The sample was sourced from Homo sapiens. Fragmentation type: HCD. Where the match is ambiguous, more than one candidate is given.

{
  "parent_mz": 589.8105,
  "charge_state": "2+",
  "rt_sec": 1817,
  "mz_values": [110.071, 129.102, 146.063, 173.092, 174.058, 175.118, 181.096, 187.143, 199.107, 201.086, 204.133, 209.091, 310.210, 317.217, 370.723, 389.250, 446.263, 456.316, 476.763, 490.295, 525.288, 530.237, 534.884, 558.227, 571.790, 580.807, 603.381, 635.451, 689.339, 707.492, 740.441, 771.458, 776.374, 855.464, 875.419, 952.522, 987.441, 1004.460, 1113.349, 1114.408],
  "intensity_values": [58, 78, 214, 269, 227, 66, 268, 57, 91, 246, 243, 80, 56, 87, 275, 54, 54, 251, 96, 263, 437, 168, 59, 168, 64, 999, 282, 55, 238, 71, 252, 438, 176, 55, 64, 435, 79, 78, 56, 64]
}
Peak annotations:
175.118: y1 +R
389.250: y3 +IT
490.295: y4 +T
603.381: y5 +L
740.441: y6 +H
370.723: y6++
855.464: y7 +D
952.522: y8 +P
476.763: y8++
525.288: y9++ +P
209.091: b2-H2O
558.227: b5-H2O
199.107: a2
580.807: parent-H2O++
110.071: H immonium
Possible identities:
1. EPPDHLTITR | 99%
Calculated mass: 1177.6091 Da | Precursor mass error: -2.3 ppm | Order not shown by the fragments: I8-T9